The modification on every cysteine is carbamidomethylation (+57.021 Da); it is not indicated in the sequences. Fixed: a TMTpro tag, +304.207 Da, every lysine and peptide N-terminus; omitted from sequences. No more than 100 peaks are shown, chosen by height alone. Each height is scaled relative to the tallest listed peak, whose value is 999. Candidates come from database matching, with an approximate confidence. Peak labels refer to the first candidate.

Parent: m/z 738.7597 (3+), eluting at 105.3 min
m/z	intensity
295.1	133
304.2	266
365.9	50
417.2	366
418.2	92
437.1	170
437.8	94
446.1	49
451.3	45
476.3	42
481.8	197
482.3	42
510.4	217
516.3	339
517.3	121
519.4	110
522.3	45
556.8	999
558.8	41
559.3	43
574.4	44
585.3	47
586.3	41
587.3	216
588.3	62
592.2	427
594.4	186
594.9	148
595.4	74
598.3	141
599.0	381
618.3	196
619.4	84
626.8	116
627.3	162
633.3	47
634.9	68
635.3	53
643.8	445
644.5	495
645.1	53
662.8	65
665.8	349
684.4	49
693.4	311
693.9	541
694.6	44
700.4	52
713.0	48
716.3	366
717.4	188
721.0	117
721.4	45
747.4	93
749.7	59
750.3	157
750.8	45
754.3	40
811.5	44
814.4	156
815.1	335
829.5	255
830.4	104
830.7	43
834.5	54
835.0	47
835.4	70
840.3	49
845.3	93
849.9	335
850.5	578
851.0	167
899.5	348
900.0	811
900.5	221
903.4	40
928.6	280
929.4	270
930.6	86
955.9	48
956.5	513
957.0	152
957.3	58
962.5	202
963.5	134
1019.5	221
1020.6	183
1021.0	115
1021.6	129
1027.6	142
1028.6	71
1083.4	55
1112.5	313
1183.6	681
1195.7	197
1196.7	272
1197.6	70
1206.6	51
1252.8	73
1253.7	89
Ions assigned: y2 304.2 | y3 417.2 | y4 516.3 | y5 587.3 | y6 716.3 | y7 829.5 | y8 928.6 | y9 1027.6 | y11 1195.7 | y11²⁺ 598.3 | y12 1252.8 | y12²⁺ 627.3 | b2 519.4 | b4 747.4 | b5 834.5 | b7 962.5 | b8 1019.5 | b10²⁺ 594.4 | b11²⁺ 643.8 | b12²⁺ 693.4 | b14²⁺ 814.4 | b15²⁺ 849.9 | b16²⁺ 900.0 | b17²⁺ 956.5 | y7-H2O 811.5 | b10-H2O²⁺ 585.3 | b11-H2O²⁺ 634.9 | b12-H2O²⁺ 684.4 | y3+i 418.2 | y4+i 517.3 | y5+i 588.3 | y6+i 717.4 | y7+i 830.4 | b7+i 963.5 | y9+i 1028.6
Candidate sequences:
1. TIVESGAGPAVVLEAVLER (99%)
Modified residues: only the fixed ones
Molecular formula: C92[13C]7H169N23[15N]2O31
Calculated monoisotopic mass: 2213.2592 Da
Bond coverage: 13 of 18
From protein: DNA 3'-5' helicase (KY5_4888, A0A291QEG4)
Position in protein: 541-559
Organism: Streptomyces formicae
Observed mass: 2213.257 Da
Order taken from the database: T1-I2, V3-E4, G6-A7, P9-A10, E18-R19

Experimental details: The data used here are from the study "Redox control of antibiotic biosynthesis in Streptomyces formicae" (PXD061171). Organism of origin: Streptomyces formicae. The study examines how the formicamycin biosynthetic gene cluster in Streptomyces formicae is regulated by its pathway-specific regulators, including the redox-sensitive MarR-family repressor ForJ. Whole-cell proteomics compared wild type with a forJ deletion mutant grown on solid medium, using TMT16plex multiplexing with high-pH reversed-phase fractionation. Biomass from SFM agar (5 days, cellophane) lysed in SDS, chloroform/methanol precipitation, trypsin digestion in SDC, TMT16plex labelling, pooled, high-pH reversed-phase fractionation, LC-MS/MS on Orbitrap Eclipse. The peptides come from proteins digested with trypsin. For these measurements the instrument was Orbitrap Eclipse and fragmentation was done by CID. Fragment masses are of low resolution, good to about 0.5 m/z.